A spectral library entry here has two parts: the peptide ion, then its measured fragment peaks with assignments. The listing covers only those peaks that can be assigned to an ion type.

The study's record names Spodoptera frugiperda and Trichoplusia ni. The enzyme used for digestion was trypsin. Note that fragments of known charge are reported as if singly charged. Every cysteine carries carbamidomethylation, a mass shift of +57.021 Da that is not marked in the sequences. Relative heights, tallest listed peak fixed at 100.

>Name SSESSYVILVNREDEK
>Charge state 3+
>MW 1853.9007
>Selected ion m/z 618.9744
m/z (Th);Relative;assignment
1680.848;53;y14
1551.805;72;y13
1464.770;31;y12
1377.731;20;y11
1214.673;21;y10
1115.607;100;y9
1002.523;73;y8
889.438;49;y7
790.371;25;y6
286.103;23;b3-H2O
276.156;18;y2
258.145;14;y2-H2O
175.071;21;b2
147.077;30;a2
136.076;15;imm Y
129.103;21;y1-H2O
$$$$
Probability: 99%

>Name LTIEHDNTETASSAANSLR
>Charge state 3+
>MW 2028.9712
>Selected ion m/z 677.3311
m/z (Th);Relative;assignment
1225.576;8;b11
1207.566;11;b11-H2O
1154.533;18;b10
1136.524;44;b10-H2O
1053.488;32;b9
1035.475;18;b9-H2O
977.503;36;y10
959.488;6;y10-H2O
924.445;22;b8
906.431;22;b8-H2O
876.455;36;y9
858.446;4;y9-H2O
823.396;12;b7
805.417;100;y8
788.392;4;y8-NH3
787.407;7;y8-H2O
718.386;55;y7
710.320;6;y14-NH3²⁺
709.356;5;b6
700.376;4;y7-H2O
631.353;47;y6
560.319;51;y5
489.279;21;y4
375.236;4;y3
215.139;12;b2
187.144;11;a2
175.119;6;y1
173.092;4;int TA
145.098;4;int TA-CO
$$$$
Probability: 99%

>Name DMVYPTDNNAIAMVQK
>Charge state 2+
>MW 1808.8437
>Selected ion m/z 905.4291
m/z (Th);Relative;assignment
1464.716;23;y13
1301.651;100;y12
1284.635;6;y12-NH3
1283.644;3;y12-H2O
1204.601;17;y11
1103.554;11;y10
988.526;9;y9
874.477;4;y8
760.443;5;y7
689.405;9;y6
642.816;3;y12-NH3²⁺
613.258;11;int PTDNNA
576.319;21;y5
542.219;4;int PTDNN
505.283;7;y4
428.179;3;int PTDN
374.239;7;y3
346.143;40;b3
314.134;3;int PTD
275.172;6;y2
258.145;8;y2-NH3
257.161;4;y2-H2O
247.075;83;b2
219.080;35;a2
147.113;4;y1
136.076;8;imm Y
$$$$
Probability: 99%

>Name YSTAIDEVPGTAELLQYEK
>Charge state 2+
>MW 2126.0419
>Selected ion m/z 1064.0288
m/z (Th);Relative;assignment
1591.789;15;y14
1347.718;8;y12
1248.648;100;y11
993.526;3;y8
973.497;2;y18-H2O²⁺
793.447;5;y6
680.364;7;y5
633.293;1;b6-H2O
569.296;6;int PGTAEL
567.273;5;y4
550.255;2;y4-NH3
456.213;10;int PGTAE
439.215;5;y3
429.197;1;int AIDE
423.188;5;b4
405.178;6;b4-H2O
358.162;1;int IDE
352.148;2;b3
344.146;6;int DEV
334.141;10;b3-H2O
260.124;1;int STA
251.103;2;b2
245.077;6;int DE
136.076;5;imm Y
$$$$
Probability: 99%

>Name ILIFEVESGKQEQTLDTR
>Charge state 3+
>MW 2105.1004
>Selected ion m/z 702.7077
m/z (Th);Relative;assignment
1993.010;16;y17
1766.853;100;y15
1619.798;63;y14
1601.774;21;y14-H2O
1490.745;66;y13
1391.671;58;y12
1262.632;79;y11
1175.604;28;y10
990.486;50;y8
940.480;30;y16²⁺
862.430;31;y7
733.386;13;y6
376.188;13;int FEV
277.119;20;int FE
276.167;85;y2
261.159;15;int IF
233.165;17;int IF-CO
227.175;88;b2
199.181;67;a2
175.119;13;y1
120.081;29;imm F
$$$$
Probability: 99%